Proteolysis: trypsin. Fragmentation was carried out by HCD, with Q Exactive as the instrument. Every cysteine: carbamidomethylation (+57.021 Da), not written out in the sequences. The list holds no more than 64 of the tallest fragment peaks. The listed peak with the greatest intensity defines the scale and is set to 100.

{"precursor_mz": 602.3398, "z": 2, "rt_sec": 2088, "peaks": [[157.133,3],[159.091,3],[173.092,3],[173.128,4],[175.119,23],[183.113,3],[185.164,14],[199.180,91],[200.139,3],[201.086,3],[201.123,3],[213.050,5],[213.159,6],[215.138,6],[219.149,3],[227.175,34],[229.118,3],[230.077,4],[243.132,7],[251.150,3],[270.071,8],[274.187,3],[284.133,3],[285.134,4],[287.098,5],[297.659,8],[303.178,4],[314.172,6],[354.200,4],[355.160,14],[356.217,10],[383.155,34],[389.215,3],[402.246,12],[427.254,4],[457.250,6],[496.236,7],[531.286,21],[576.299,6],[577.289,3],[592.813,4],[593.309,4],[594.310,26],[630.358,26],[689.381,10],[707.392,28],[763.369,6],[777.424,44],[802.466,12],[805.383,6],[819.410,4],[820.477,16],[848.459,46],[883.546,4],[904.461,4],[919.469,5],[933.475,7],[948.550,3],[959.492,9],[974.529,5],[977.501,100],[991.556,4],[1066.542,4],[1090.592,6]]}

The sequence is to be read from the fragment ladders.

For precursor m/z 602.3398 and charge 2+: neutral mass 1202.665 Da.

In the y series, reading runs from the C-terminus and begins at water plus a proton (19.018):
y1 175.119: +156.101 = R
y2 274.187: +99.068 = V
y3 402.246: +128.059 = Q
y4 531.286: +129.040 = E
y5 630.358: +99.072 = V
y6 777.424: +147.066 = F
y7 848.459: +71.035 = A
y8 977.501: +129.042 = E
y9 1090.592: +113.091 = L/I
From: last y ion; to: whole peptide (MH+); difference: 113.08 = L/I

Stepping through the b ions from the N-terminus, beginning from a proton (1.007):
b2 227.175: +226.168 = maybe L/I + L/I
b3 356.217: +129.042 = E
b4 427.254: +71.037 = A

Record: peptide LIEAFVEQVR, matched; mass 1202.666 Da, calculated. The ladders do not distinguish L from I.

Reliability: firm
Peaks accounted for: [(175.119, "y1"), (274.187, "y2"), (402.246, "y3"), (531.286, "y4"), (630.358, "y5"), (777.424, "y6"), (389.215, "y6²⁺"), (848.459, "y7"), (977.501, "y8"), (1090.592, "y9"), (227.175, "b2"), (356.217, "b3"), (427.254, "b4"), (959.492, "y8-H2O"), (199.180, "a2"), (173.092, "EA-CO internal"), (201.086, "EA internal"), (201.123, "VE-CO internal"), (215.138, "IE-CO internal"), (229.118, "VE internal"), (243.132, "IE internal"), (314.172, "IEA internal")]